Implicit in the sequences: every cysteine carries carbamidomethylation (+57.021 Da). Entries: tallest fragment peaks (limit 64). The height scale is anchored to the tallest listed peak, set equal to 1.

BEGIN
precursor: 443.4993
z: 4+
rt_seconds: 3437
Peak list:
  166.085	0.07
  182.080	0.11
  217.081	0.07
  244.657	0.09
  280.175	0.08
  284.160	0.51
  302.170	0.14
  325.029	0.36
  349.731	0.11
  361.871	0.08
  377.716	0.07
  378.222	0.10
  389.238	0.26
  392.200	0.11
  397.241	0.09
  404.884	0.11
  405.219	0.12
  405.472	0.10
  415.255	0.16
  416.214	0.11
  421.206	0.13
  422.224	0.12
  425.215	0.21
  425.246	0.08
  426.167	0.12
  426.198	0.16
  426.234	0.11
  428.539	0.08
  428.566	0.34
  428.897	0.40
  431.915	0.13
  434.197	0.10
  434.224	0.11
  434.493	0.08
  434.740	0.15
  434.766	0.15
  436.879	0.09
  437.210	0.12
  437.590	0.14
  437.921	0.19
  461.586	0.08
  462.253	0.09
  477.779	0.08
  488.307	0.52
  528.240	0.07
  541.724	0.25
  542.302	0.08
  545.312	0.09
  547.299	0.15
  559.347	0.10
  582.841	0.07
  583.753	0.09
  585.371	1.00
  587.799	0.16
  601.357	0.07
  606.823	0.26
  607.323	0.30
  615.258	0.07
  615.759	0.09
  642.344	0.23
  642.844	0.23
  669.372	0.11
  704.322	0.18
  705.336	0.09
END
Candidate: RVPGGM[+15.9949]KVIEEAVEKL
Probability correct: 85%
Mods: oxidation on M6 | Elemental formula: C77H135N21O24S | Calculated monoisotopic mass: 1769.9710 Da | Precursor mass error: -1.6 ppm | Intensity explained: 34% | Measured neutral mass: 1769.968 Da | Specificity: one end was not made by the enzyme
Identified fragments: [(244.66, "y4++"), (280.18, "y5++"), (361.87, "b10+++"), (389.24, "y3"), (404.88, "b11+++"), (405.22, "b11+++ isotope"), (428.57, "b12+++"), (428.90, "b12+++ isotope"), (461.59, "b13+++"), (477.78, "b9++"), (488.31, "y4"), (542.30, "b10++"), (547.30, "b15+++"), (559.35, "y5"), (606.82, "b11++"), (607.32, "b11++ isotope"), (642.34, "b12++"), (642.84, "b12++ isotope")]

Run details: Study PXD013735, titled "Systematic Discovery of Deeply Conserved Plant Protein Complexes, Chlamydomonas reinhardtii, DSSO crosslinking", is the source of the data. The sample comes from Chlamydomonas reinhardtii. Proteins were proteolysed with chymotrypsin. Measured on Orbitrap Fusion Lumos (CID).